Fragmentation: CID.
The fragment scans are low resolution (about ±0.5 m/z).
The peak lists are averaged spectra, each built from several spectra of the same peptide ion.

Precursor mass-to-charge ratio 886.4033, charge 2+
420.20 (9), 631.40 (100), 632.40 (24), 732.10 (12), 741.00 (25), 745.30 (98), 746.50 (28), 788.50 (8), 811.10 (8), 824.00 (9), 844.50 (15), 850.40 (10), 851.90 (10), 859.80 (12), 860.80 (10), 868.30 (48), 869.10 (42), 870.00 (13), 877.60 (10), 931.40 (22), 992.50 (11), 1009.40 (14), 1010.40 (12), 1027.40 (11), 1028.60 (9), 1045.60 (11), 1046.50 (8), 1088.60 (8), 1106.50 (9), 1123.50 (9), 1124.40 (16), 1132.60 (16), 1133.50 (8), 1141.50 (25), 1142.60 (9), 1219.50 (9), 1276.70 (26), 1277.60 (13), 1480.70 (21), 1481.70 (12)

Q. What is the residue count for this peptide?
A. Peptide length = 17 residues.

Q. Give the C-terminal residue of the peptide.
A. Arginine (R)

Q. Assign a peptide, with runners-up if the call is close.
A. YQGFGSSNSVNPNSSAR - confident

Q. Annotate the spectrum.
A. y4 (420.20), y6 (631.40), y6 M+1 (632.40), y15-H2O^2 (732.10), y15^2 (741.00), y7 (745.30), y8 (844.50), precursor-H2O^2 (877.60), y9 (931.40), b10-H2O (1009.40), b10 (1027.40), b10 M+1 (1028.60), y10 (1045.60), y10 M+1 (1046.50), b11-H2O (1123.50), b11-NH3 (1124.40), y11 (1132.60), y11 M+1 (1133.50), b11 (1141.50), b11 M+1 (1142.60), y12 (1219.50), y13 (1276.70), y13 M+1 (1277.60), y15 (1480.70), y15 M+1 (1481.70)

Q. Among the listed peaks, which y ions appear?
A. y4, y6, y7, y8, y9, y10, y11, y12, y13 and y15.